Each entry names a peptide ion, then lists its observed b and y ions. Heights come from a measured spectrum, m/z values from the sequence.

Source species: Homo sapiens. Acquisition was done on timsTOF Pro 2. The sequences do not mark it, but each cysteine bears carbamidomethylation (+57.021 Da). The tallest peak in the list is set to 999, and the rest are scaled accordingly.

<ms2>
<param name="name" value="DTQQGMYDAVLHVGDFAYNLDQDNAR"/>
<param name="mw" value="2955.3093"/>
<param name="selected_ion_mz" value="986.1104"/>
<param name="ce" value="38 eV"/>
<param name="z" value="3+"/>
<x>345.140 473.199 530.221 554.755 661.261 680.304 718.311 749.831 799.366 815.862 824.324 831.396 867.895 924.437 939.351 945.438 1006.446 1063.468 1067.003 1108.502 1109.457 1120.010 1148.535 1214.055 1242.566 1306.595 1326.607 1370.625 1498.656</x>
<i>821 803 93 999 420 523 971 980 392 887 560 532 570 541 355 112 616 523 654 215 261 756 336 504 495 486 336 532 93</i>
<annotation>"b3" "b4" "b5" "y9^2" "b6" "b12^2" "y6" "y13^2" "y14^2" "b15^2" "b7" "y7" "y15^2" "y16^2" "b8" "y8" "b18^2" "b19^2" "y19^2" "y9" "b10" "b20^2" "y20^2" "y21^2" "y22^2" "y23^2" "y11" "y24^2" "y13"</annotation>
</ms2>

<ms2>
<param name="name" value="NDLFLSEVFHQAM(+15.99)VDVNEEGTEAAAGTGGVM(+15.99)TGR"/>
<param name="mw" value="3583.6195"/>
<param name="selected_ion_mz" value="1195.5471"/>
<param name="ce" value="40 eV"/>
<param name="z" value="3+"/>
<x>333.188 480.223 690.346 693.335 774.861 805.360 851.404 862.381 922.441 993.478 1196.542 1261.063 1296.582 1446.653</x>
<i>528 999 356 632 976 769 138 620 115 299 941 299 356 471</i>
<annotation>"y3" "y4" "b6" "y7" "b13^2" "y17^2" "y9" "y18^2" "y10" "y11" "b21^2" "b22^2" "b23^2" "b27^2"</annotation>
</ms2>

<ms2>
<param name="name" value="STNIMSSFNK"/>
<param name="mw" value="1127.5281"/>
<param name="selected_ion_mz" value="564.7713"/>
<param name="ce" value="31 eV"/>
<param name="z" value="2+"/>
<x>261.156 303.130 408.224 416.214 495.256 547.254 582.288 634.286 713.329 826.413 868.387 940.456 982.430</x>
<i>171 390 193 320 187 63 523 165 999 767 124 666 130</i>
<annotation>"y2" "b3" "y3" "b4" "y4" "b5" "y5" "b6" "y6" "y7" "b8" "y8" "b9"</annotation>
</ms2>

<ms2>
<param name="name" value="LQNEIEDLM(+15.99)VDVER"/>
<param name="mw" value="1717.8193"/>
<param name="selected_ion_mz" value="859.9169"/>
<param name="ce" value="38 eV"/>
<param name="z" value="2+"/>
<x>242.150 356.193 403.230 485.235 518.257 598.320 617.325 727.362 764.361 842.389 877.445 955.473 992.472 1102.509 1121.514 1201.577 1234.598 1316.604 1363.641 1415.672 1477.684</x>
<i>648 484 695 882 351 492 312 554 999 617 390 86 289 265 562 172 343 437 382 328 476</i>
<annotation>"b2" "b3" "y3" "b4" "y4" "b5" "y5" "b6" "y6" "b7" "y7" "b8" "y8" "b9" "y9" "b10" "y10" "b11" "y11" "b12" "y12"</annotation>
</ms2>

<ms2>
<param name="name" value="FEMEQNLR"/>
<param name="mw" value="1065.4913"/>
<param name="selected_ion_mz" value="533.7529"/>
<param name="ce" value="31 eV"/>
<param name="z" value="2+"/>
<x>277.118 288.203 402.246 408.159 530.305 537.201 659.347 665.260 779.303 790.388 892.387 919.430</x>
<i>118 33 97 18 289 21 527 8 6 999 5 349</i>
<annotation>"b2" "y2" "y3" "b3" "y4" "b4" "y5" "b5" "b6" "y6" "b7" "y7"</annotation>
</ms2>